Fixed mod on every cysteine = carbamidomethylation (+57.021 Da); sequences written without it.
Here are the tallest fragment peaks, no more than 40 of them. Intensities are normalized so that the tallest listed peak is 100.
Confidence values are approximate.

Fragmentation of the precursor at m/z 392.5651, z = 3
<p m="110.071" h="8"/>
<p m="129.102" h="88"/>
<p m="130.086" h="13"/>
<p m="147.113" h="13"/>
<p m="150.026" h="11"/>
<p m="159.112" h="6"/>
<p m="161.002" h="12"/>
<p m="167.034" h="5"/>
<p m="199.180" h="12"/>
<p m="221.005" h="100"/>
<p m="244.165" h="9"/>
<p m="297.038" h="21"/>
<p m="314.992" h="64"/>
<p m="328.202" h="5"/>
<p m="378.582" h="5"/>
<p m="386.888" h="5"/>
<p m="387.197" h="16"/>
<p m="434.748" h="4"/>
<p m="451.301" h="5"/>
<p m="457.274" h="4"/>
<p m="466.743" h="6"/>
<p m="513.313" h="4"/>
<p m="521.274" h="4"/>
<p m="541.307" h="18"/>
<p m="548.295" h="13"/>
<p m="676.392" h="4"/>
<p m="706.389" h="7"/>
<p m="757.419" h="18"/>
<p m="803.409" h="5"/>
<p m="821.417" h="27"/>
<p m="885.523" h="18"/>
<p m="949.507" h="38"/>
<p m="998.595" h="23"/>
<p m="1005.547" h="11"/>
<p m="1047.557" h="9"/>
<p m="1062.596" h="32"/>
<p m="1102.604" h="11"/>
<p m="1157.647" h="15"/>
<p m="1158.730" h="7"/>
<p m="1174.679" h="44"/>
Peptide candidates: {"ILKDGKM(ox)VQK": "high"}
Formula: C51H94N14O15S | Error: -0.8 ppm | Matched intensity: 41% | Cleavages seen: 6 of 9 | Organism: Homo sapiens | Neutral mass: 1174.673 Da | Residues whose order the peaks leave open: G5-K6, M7-Q9
Marked peaks:
129.102	y1-H2O
130.086	y1-NH3
147.113	y1
199.180	a2
386.888	parent-NH3(3+)
457.274	y4-CH4SO
466.743	y8-NH3(2+)
521.274	y4
706.389	y6
757.419	y7-CH4SO
803.409	y7-H2O
821.417	y7
949.507	y8
998.595	y9-CH4SO
1062.596	y9

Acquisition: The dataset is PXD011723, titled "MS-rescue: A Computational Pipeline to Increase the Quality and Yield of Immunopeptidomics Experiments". Sample from Homo sapiens. The peptides were not produced by a protease digestion step. The measurements were made on Orbitrap Fusion Lumos.